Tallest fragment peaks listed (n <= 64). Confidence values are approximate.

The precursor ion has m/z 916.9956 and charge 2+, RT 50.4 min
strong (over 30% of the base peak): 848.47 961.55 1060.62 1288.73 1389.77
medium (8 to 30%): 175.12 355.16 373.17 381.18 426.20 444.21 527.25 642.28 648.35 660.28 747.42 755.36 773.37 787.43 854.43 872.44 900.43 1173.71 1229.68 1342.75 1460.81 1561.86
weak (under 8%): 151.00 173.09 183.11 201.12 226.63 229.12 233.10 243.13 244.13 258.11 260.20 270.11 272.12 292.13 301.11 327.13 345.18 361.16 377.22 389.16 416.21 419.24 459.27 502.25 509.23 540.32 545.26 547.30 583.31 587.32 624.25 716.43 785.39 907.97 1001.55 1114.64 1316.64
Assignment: N(deam)GVTATDLVLTVTQMLR (prob. 99%)
Chemical formula: C78H137N21O27S
Calculated monoisotopic mass: 1831.9713 Da
Mass error: +2.9 ppm
Matched intensity: 78%
Cleavages seen: 13 of 16
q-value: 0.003
Precursor neutral mass: 1831.977 Da
Peaks accounted for: 173.09 internal TA, 175.12 y1, 183.11 internal VT-H2O, 201.12 internal VT, 229.12 internal DL, 244.13 a3, 272.12 b3, 345.18 a4, 355.16 b4-H2O, 361.16 internal TQM, 373.17 b4, 416.21 a5, 419.24 y3, 426.20 b5-H2O, 444.21 b5, 527.25 b6-H2O, 545.26 b6, 547.30 y4, 642.28 b7-H2O, 648.35 y5, 660.28 b7, 747.42 y6, 755.36 b8-H2O, 773.37 b8, 848.47 y7, 854.43 b9-H2O, 872.44 b9, 961.55 y8, 1060.62 y9, 1173.71 y10, 1288.73 y11, 1389.77 y12, 1460.81 y13, 1561.86 y14

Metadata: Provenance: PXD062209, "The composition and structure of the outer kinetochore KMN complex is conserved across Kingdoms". The sample under study is from Arabidopsis thaliana. The sample: material: cell suspension culture; extract: GSrhino affinity purification, on-bead digest. The digestion used trypsin. Data acquired on Q Exactive.